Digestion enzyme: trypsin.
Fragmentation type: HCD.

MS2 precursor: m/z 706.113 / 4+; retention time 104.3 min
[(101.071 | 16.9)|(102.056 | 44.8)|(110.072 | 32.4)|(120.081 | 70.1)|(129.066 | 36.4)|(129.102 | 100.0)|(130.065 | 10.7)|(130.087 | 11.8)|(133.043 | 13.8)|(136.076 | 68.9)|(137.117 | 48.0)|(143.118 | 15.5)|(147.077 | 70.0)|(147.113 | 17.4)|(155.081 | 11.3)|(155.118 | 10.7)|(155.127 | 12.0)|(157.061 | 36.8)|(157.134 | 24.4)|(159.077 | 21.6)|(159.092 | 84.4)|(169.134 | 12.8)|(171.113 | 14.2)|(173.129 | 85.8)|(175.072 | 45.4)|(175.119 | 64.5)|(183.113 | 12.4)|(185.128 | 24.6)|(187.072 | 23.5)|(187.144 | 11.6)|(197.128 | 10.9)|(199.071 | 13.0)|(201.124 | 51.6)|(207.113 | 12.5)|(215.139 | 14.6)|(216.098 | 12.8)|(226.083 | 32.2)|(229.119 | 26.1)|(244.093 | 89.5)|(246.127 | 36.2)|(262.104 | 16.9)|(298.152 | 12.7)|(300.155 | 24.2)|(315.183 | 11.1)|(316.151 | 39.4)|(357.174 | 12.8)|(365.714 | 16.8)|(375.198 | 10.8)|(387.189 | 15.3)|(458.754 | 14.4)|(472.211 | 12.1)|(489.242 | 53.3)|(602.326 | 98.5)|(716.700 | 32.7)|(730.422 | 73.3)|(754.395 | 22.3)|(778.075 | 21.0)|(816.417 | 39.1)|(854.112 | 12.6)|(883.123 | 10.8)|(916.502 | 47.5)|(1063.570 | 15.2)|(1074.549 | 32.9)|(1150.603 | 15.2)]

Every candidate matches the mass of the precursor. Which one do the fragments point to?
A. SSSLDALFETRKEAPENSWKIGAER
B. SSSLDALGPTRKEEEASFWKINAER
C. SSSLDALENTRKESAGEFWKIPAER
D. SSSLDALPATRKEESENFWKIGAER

Best fit: B

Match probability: 99%
Matched peaks: 102.056 = Imm-E, 120.081 = Imm-F, 143.118 = int(LG-28), 147.077 = a2, 155.081 = int(GP), 157.061 = b2-18, 157.134 = int(AL-28), 159.077 = int(AS), 159.092 = Imm-W, 171.113 = int(LG), 173.129 = int(SL-28), 175.072 = b2, 175.119 = y1, 183.113 = int(SL-18), 185.128 = int(AL), 187.072 = int(DA), 201.124 = int(SL), 229.119 = int(LD), 244.093 = b3-18, 262.104 = b3, 300.155 = int(LDA), 315.183 = int(WK), 316.151 = int(SLD), 357.174 = b4-18, 365.714 = y6(2+), 375.198 = y3, 387.189 = int(KEE), 458.754 = y7(2+), 489.242 = y4, 602.326 = y5, 716.700 = y18(3+), 730.422 = y6, 754.395 = y19(3+), 778.075 = y20(3+), 816.417 = b22(3+), 854.112 = y22(3+), 883.123 = y23(3+), 916.502 = y7, 1063.570 = y8, 1074.549 = y18(2+), 1150.603 = y9